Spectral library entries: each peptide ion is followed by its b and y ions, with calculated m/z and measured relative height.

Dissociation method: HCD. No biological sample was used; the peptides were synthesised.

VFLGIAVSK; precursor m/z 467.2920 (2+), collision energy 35
147.113|410 (y1)
234.145|999 (y2)
247.144|34 (b2)
333.213|585 (y3)
360.228|102 (b3)
601.371|195 (b6)
700.439|50 (b7)

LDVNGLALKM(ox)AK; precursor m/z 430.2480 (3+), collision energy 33
147.113|200 (y1)
218.150|117 (y2)
229.118|438 (b2)
303.686|23 (y5^2+)
339.204|276 (y6^2+)
365.185|446 (y3)
395.746|84 (y7^2+)
424.257|314 (y8^2+)
481.279|558 (y9^2+)
493.280|406 (y4)
499.251|63 (b5)
530.813|228 (y10^2+)
536.297|32 (b10^2+)
588.326|198 (y11^2+)
606.364|487 (y5)
612.335|19 (b6)
677.401|999 (y6)
790.486|154 (y7)
847.507|393 (y8)
961.550|268 (y9)

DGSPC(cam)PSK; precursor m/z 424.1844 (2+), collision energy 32
147.113|245 (y1)
173.056|379 (b2)
234.145|135 (y2)
260.088|87 (b3)
294.644|494 (y5^2+)
331.198|999 (y3)
338.160|49 (y6^2+)
491.228|272 (y4)
588.281|587 (y5)
675.313|57 (y6)

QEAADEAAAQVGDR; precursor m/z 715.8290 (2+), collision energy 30
175.119|245 (y1)
258.108|553 (b2)
290.146|33 (y2)
329.146|287 (b3)
347.167|361 (y3)
400.183|66 (b4)
446.236|255 (y4)
515.210|40 (b5)
574.294|250 (y5)
644.252|32 (b6)
645.331|584 (y6)
716.369|999 (y7)
786.326|17 (b8)
787.406|708 (y8)
857.364|11 (b9)
916.448|543 (y9)
1031.475|626 (y10)
1084.491|16 (b11)
1102.512|400 (y11)
1173.549|607 (y12)
1302.592|49 (y13)

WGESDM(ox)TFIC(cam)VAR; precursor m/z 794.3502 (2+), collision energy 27
175.119|202 (y1)
244.108|375 (b2)
246.156|377 (y2)
345.224|211 (y3)
373.151|318 (b3)
460.183|87 (b4)
505.255|999 (y4)
507.249|38 (y8^2+)
564.762|13 (y9^2+)
575.210|144 (b5)
608.278|34 (y10^2+)
618.339|593 (y5)
672.800|42 (y11^2+)
701.310|65 (y12^2+)
722.245|36 (b6)
765.408|588 (y6)
823.293|34 (b7)
866.455|569 (y7)
970.361|40 (b8)
1013.491|296 (y8)
1083.445|56 (b9)
1128.518|253 (y9)
1215.550|436 (y10)
1243.476|16 (b10)
1342.544|15 (b11)
1344.592|112 (y11)
1401.614|242 (y12)
1413.581|12 (b12)

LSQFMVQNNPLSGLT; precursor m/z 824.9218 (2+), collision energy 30
120.066|236 (y1)
201.123|199 (b2)
233.150|332 (y2)
290.171|62 (y3)
329.182|481 (b3)
377.203|214 (y4)
476.250|520 (b4)
490.287|36 (y5)
587.340|999 (y6)
607.291|585 (b5)
701.383|126 (y7)
706.359|763 (b6)
815.426|62 (y8)
834.418|261 (b7)
943.484|132 (y9)
948.461|138 (b8)
1042.553|82 (y10)
1062.504|983 (b9)
1159.556|58 (b10)

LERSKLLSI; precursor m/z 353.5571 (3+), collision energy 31
132.102|935 (y1)
219.134|602 (y2)
243.134|147 (b2)
307.685|80 (b5^2+)
364.227|415 (b6^2+)
399.235|296 (b3)
420.769|80 (b7^2+)
464.285|91 (b8^2+)
473.290|256 (y8^2+)
486.267|211 (b4)
614.362|999 (b5)
727.446|577 (b6)